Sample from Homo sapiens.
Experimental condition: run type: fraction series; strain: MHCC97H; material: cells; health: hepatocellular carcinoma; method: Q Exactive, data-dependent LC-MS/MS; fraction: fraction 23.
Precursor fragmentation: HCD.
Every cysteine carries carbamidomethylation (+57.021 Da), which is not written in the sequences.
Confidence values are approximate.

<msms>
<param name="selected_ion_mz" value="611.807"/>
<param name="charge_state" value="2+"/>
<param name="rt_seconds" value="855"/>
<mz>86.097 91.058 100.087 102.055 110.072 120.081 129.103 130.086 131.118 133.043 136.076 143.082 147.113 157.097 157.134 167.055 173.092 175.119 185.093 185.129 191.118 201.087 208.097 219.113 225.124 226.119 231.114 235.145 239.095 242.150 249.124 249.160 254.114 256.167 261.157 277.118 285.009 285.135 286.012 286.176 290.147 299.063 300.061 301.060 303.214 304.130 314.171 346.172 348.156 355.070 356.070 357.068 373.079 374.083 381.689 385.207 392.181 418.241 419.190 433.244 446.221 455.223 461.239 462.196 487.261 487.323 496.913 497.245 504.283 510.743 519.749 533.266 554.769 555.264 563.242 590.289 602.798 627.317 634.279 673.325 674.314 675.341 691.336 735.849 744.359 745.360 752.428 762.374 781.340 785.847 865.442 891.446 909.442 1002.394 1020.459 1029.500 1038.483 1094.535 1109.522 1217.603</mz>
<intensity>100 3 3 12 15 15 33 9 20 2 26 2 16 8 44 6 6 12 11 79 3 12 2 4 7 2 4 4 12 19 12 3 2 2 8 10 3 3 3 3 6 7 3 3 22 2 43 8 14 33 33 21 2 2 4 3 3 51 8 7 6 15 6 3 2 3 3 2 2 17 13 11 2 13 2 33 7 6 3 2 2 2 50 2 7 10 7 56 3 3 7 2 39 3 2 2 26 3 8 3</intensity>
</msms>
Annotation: 86.097 [Imm-L/I], 102.055 [Imm-E], 120.081 [Imm-F], 129.103 [y1-H2O], 130.086 [y1-NH3], 147.113 [y1], 157.134 [a2], 173.092 [int(AT)], 185.129 [b2], 191.118 [int(FA-CO)], 201.087 [int(AE)], 219.113 [int(FA)], 249.124 [int(EF-CO)], 277.118 [int(EF)], 286.176 [a3], 303.214 [y2], 314.171 [b3], 346.172 [y6²⁺], 348.156 [int(AEF)], 381.689 [y7²⁺], 418.241 [y3], 419.190 [int(AEFA)], 433.244 [a4], 446.221 [y8-H2O²⁺], 455.223 [y8²⁺], 461.239 [b4], 510.743 [y9-H2O²⁺], 519.749 [y9²⁺], 533.266 [y4], 555.264 [y10²⁺], 590.289 [y5], 602.798 [precursor-H2O²⁺], 673.325 [y6-H2O], 674.314 [y6-NH3], 691.336 [y6], 744.359 [y7-H2O], 762.374 [y7], 909.442 [y8], 1038.483 [y9], 1109.522 [y10]
Top candidate: LAEFATGN(+0.98)DRK
Confidence in the match: very high
Alternative assignments: none close
Share of listed intensity explained: 68%
Backbone bonds with an ion: 10 of 10
Protein: 14-3-3 protein epsilon (YWHAE, P62258)
Order not shown by the fragments: none